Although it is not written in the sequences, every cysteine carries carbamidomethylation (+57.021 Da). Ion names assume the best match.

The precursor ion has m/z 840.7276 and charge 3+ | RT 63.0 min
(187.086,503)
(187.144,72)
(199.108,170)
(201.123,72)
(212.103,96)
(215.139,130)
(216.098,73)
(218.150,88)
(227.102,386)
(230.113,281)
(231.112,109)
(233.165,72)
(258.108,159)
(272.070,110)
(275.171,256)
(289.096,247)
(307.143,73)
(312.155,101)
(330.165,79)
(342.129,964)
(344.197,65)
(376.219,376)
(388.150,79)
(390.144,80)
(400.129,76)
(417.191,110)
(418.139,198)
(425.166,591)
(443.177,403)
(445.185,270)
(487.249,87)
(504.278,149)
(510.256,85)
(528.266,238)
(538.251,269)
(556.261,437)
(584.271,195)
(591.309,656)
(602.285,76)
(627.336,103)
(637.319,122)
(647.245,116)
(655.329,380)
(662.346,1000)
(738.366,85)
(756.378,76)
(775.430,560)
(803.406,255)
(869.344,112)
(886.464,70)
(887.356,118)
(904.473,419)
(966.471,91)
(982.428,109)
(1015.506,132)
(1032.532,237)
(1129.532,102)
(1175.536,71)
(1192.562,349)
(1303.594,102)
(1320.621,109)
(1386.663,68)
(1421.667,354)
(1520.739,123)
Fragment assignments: 662.35: y7 | 342.13: internal PED | 591.31: y6 | 775.43: y8 | 556.26: internal PEDTL | 904.47: y9 | 443.18: internal PEDT | 227.10: internal PE | 655.33: internal PEDTLV | 376.22: y4 | 1421.67: y13 | 1192.56: y11 | 230.11: internal TQ | 445.19: b3 | 275.17: y3 | 289.10: internal QC | 1032.53: y10 | 418.14: internal CQE | 199.11: internal PE-CO | 258.11: internal QE | 504.28: y5 | 1015.51: y10-NH3 | 215.14: internal TL | 1520.74: y14 | 887.36: b7 | 869.34: b7-H2O | 417.19: a3 | 982.43: b8-H2O | 231.11: a2 | 1320.62: y12 | 1303.59: y12-NH3 | 312.16: internal DTL-H2O | 212.10: internal TQ-H2O | 218.15: y2 | 487.25: y5-NH3 | 390.14: internal TQC | 330.17: internal DTL | 400.13: internal CQE-H2O | 216.10: internal SQ | 201.12: y2-NH3 | 187.14: internal TL-CO | 1175.54: y11-NH3 | 886.46: y9-H2O
Peptide: [-17.0265]-QFWPEDTLVTQCQEIASQTGAK 0.99
Molecular formula: C110H166N28O38S
Error: -1.1 ppm
Matched intensity: 75%
Bond coverage: 15 of 21
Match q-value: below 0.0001
Taxon: Aliivibrio salmonicida
Residues whose order the peaks leave open: Q1-W3, P4-T7, A21-K22

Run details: The material is from Aliivibrio salmonicida LFI1238. Experimental condition: strain: LFI1238; medium: minimal medium with 1% beta-chitin as sole carbon source; time: mid-exponential phase. The protease used was trypsin. Precursors were fragmented using HCD; instrument: Q Exactive.